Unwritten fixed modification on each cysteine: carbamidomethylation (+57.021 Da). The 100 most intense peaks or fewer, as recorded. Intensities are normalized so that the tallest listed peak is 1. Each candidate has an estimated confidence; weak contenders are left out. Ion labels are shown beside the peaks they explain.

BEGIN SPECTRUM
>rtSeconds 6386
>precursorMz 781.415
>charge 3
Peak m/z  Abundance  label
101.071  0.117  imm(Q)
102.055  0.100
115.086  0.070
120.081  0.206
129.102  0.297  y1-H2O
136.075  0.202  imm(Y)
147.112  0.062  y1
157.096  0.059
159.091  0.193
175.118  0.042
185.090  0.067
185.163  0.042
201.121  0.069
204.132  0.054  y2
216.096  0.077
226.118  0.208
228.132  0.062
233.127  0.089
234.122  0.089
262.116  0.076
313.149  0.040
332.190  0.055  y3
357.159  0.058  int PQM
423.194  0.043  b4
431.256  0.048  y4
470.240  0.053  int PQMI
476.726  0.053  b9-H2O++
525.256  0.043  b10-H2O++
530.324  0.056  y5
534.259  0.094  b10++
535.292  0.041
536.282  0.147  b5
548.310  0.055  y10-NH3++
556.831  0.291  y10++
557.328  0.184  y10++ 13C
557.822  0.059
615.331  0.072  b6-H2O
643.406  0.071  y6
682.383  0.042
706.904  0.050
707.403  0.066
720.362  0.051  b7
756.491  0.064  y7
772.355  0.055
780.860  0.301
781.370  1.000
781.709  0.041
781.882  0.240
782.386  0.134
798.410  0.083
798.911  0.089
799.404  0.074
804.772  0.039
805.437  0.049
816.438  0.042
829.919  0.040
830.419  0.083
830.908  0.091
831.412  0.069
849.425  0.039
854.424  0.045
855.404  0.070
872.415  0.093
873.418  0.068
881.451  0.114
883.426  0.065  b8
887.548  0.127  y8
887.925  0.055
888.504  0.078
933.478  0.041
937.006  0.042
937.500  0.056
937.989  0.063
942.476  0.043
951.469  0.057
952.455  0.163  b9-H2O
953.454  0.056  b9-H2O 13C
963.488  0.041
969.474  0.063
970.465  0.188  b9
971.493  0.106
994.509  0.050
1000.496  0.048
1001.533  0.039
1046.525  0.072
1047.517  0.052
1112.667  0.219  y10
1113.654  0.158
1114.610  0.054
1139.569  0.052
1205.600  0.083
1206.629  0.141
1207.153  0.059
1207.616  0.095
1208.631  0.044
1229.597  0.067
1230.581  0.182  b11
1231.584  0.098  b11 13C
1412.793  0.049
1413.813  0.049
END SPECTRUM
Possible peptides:
- N(+0.98)GLHLPSYSPYPQMIIVVQGK, high, 98%
Chemical formula: C108H168N26O30S
Explained intensity: 34%
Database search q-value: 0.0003
Measured neutral mass: 2341.223 Da
Order not fixed by the main ion series: N1-H4, P6-S7, P12-Q13

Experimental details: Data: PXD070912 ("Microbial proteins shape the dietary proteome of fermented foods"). Sample conditions: material: tempeh; extract: SDS lysate, S-Trap tryptic peptides. Protease: trypsin. Acquisition details: instrument Orbitrap Exploris 480, fragmentation HCD.